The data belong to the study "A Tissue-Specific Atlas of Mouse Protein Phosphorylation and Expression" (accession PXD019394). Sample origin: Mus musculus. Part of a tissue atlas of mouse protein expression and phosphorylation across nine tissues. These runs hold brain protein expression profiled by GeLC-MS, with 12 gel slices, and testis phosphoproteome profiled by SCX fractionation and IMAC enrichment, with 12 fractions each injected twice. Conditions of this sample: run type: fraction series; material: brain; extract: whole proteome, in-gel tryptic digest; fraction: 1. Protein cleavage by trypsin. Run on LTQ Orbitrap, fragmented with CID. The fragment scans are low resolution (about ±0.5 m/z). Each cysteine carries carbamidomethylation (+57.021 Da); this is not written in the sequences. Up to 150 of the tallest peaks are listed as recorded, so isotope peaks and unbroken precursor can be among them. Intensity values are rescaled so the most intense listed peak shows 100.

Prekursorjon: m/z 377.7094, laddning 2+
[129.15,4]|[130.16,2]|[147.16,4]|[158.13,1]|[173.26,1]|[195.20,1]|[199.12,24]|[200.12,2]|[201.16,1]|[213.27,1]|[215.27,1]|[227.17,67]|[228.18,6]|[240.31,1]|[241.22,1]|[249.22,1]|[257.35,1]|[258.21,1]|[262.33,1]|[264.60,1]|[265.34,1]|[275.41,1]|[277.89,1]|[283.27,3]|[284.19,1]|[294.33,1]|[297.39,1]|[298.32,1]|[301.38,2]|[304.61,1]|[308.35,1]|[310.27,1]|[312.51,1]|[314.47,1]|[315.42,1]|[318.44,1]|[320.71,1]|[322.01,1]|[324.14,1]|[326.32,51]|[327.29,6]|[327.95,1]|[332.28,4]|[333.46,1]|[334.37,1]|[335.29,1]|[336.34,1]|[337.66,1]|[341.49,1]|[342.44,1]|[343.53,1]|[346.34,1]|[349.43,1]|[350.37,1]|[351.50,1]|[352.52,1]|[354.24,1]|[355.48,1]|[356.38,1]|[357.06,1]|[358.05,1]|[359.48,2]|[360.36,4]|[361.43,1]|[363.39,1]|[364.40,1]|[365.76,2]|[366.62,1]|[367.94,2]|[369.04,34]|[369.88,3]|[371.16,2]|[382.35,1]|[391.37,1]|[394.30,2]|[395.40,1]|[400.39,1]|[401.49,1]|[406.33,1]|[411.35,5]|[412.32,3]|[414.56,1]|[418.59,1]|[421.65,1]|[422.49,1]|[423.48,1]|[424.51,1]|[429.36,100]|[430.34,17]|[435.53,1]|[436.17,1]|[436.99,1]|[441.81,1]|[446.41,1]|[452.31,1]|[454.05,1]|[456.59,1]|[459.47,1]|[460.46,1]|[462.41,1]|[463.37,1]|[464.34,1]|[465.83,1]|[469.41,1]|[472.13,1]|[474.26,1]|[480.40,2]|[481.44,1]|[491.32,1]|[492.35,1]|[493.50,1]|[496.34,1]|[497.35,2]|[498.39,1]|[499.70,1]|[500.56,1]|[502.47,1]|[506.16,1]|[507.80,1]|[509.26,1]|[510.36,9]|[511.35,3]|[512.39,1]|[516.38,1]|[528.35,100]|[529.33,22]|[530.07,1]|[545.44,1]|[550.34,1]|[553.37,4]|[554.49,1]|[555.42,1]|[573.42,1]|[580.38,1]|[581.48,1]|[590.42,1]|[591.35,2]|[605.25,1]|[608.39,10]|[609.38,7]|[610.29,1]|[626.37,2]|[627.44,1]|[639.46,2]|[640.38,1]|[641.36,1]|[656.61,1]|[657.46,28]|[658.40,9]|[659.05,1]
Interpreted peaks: y1 +K at 147.16, y3 +GQ at 332.28, y4 +P at 429.36, y5 +V at 528.35, y6 +E at 657.46, b2 +PE at 227.17, b3 +V at 326.32, b5 +PG at 480.40, b6 +Q at 608.39, y1-H2O at 129.15, y4-H2O at 411.35, y5-H2O at 510.36, a2 at 199.12, p-H2O++ at 369.04, y4 iso1 at 430.34, b5 iso1 at 481.44, y5 iso1 at 529.33, y6 iso1 at 658.40
Peptide: PEVPGQK (almost certain)
Intensity explained: 79% | Protein: Microtubule-associated protein 1B (Map1b, P14873) | Position in protein: 92-98 | Taxon: Mus musculus | Observed mass: 753.404 Da | Termini: one end was not made by the enzyme | Order not fixed by the main ion series: none